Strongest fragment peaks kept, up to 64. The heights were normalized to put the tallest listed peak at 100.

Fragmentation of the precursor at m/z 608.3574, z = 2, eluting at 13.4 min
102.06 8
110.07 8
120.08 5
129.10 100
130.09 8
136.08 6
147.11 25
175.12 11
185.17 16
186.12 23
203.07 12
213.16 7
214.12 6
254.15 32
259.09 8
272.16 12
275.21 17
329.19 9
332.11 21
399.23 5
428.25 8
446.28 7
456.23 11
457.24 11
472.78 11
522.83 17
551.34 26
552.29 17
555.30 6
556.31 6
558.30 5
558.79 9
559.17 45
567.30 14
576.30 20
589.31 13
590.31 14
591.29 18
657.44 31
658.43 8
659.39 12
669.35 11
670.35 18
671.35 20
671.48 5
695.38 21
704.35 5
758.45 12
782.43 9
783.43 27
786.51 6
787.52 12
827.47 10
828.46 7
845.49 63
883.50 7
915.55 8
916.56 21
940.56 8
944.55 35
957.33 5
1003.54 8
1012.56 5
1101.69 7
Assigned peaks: 147.11 [y1], 275.21 [y2], 446.28 [y4], 659.39 [y6], 758.45 [y7], 845.49 [y8], 944.55 [y9], 472.78 [y9 2+], 272.16 [b3], 129.10 [y1-H2O], 130.09 [y1-NH3], 827.47 [y8-H2O], 828.46 [y8-NH3], 254.15 [b3-H2O]
ID: GTIVSVNVNGKK, probability 0.99
Formula: C52H94N16O17; Calculated monoisotopic mass: 1214.6983 Da; Error: +1.6 ppm; Bond coverage: 7 of 11; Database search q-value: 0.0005; Protein match: Phenylalanine--tRNA ligase beta subunit (pheT, Q6LXU2); Position in protein: 261-272; Species: Methanococcus maripaludis
Likely interfering peptide: SDEVLNVSGHR [z=2] - 175.12 [y1], 203.07 [b2], 332.11 [b3], 456.23 [y4], 555.30 [y5], 669.35 [y6], 782.43 [y7]

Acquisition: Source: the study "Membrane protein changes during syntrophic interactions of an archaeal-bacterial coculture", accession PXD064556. Species in the dataset: Nitratidesulfovibrio vulgaris str. Hildenborough and Methanococcus maripaludis S2. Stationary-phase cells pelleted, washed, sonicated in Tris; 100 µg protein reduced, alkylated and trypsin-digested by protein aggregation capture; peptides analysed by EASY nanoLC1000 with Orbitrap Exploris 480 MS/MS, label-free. The sample: treatment: monoculture; material: whole cells; medium: CCMA medium, anaerobic, 37 °C; time: stationary phase. Protease for the digest: trypsin. These are HCD spectra acquired on Orbitrap Exploris 480.